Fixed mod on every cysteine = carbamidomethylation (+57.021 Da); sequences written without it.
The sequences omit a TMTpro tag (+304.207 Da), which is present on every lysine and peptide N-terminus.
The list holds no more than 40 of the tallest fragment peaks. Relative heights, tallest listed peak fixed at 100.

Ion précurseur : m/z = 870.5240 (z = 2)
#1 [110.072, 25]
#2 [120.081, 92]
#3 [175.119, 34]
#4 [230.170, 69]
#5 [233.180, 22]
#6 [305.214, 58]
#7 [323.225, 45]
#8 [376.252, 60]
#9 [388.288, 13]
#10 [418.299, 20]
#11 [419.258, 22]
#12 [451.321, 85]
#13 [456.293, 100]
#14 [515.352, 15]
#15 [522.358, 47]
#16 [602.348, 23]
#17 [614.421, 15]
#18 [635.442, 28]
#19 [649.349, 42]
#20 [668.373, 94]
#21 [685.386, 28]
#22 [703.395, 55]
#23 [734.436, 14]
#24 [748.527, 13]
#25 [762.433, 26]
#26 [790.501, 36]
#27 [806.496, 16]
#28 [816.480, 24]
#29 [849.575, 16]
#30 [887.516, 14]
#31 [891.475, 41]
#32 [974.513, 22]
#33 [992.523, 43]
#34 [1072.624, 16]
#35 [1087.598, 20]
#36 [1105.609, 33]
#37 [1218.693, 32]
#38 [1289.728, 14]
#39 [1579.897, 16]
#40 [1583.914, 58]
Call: NTELETLLAK
P(correct): 0.99
Chemical formula: C65[13C]14H136N14[15N]4O24
Error: +0.5 ppm
Share of listed intensity explained: 38%
Bonds covered: 8 of 9
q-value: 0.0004
Source protein: E3 ubiquitin-protein ligase Midline-1 (MID1, O15344)
Location: 234-243
Taxon: Homo sapiens
Observed mass: 1739.033 Da
Order not fixed by the main ion series: T2-E3
Explained peaks: 305.214 [intact tag], 419.258 [b1], 451.321 [y1], 522.358 [y2], 635.442 [y3], 649.349 [b3], 734.436 [a4], 748.527 [y4], 762.433 [b4], 849.575 [y5], 891.475 [b5], 974.513 [b6-H2O], 992.523 [b6], 1087.598 [b7-H2O], 1105.609 [b7], 1218.693 [b8], 1289.728 [b9]

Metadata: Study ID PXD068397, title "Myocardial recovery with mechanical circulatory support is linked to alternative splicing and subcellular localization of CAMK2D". Sample: Homo sapiens. The digest was prepared with trypsin. Mass spectrometer used: Q Exactive HF-X. Fragment m/z values are singly charged equivalents where a charge could be assigned, and as recorded otherwise.